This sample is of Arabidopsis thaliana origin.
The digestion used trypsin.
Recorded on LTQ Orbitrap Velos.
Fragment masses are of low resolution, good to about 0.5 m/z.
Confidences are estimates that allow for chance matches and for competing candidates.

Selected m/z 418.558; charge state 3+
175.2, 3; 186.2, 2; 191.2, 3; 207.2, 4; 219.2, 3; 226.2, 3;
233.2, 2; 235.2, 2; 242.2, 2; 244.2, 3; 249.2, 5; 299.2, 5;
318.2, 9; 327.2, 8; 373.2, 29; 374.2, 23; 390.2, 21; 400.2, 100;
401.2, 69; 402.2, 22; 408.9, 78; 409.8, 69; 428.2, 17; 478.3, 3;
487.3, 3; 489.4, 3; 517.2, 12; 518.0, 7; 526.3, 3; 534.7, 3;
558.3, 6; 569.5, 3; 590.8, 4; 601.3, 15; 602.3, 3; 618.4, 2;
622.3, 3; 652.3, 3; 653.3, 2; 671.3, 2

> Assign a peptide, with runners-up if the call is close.
1. ANLEPQNQALR (prob. 98%)

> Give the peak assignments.
175.2	y1
487.3	y4
601.3	y5
478.3	y8^2
534.7	y9^2
186.2	b2
299.2	b3
428.2	b4
653.3	b6
327.2	b6^2
318.2	b6-H2O^2
400.2	a4
602.3	y5 13C

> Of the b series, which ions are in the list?
b2, b3, b4 and b6.

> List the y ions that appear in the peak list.
y1, y4, y5, y8 and y9.

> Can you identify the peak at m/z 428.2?
The identity of the m/z 428.2 peak is b4: the first 4 residues (ANLE), charge 1+.

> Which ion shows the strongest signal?
m/z 400.2 is labelled a4, which refers to the first 4 residues (ANLE), charge 1+, minus CO.